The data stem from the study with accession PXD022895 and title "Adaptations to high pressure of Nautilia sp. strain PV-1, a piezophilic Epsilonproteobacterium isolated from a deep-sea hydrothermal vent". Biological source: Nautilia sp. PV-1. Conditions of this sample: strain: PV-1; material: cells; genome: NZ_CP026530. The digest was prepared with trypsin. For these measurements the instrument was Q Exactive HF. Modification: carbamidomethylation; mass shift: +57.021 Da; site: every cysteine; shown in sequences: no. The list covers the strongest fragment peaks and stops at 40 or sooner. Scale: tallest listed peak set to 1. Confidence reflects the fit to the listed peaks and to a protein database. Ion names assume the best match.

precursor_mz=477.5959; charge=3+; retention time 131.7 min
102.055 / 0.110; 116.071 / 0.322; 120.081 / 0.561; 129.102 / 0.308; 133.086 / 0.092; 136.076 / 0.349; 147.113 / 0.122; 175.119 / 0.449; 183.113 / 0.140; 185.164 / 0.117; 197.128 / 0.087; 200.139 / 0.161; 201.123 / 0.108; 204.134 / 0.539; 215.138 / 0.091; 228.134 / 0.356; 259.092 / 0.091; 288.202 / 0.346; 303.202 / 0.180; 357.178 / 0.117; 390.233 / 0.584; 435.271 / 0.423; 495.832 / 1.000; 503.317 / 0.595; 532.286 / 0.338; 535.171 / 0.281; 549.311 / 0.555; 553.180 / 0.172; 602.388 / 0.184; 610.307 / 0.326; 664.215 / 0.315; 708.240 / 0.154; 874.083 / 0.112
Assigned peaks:
* 147.11 = y1
* 204.13 = y2
* 303.20 = y3
* 390.23 = y4
* 503.32 = y5
* 602.39 = y6
* 228.13 = b2
* 357.18 = b3
* 129.10 = y1-H2O
* 200.14 = a2
* 102.06 = immonium E
Ranked matches:
  NLEETLEVISVGK (secure, 99%)
Modifications: none
Molecular formula: C62H107N15O23
Monoisotopic mass: 1429.7664 Da
Error: -0.4 ppm
Bonds covered: 8 of 12
Observed mass: 1429.766 Da
Order not fixed by the main ion series: N1-L2, E4-E7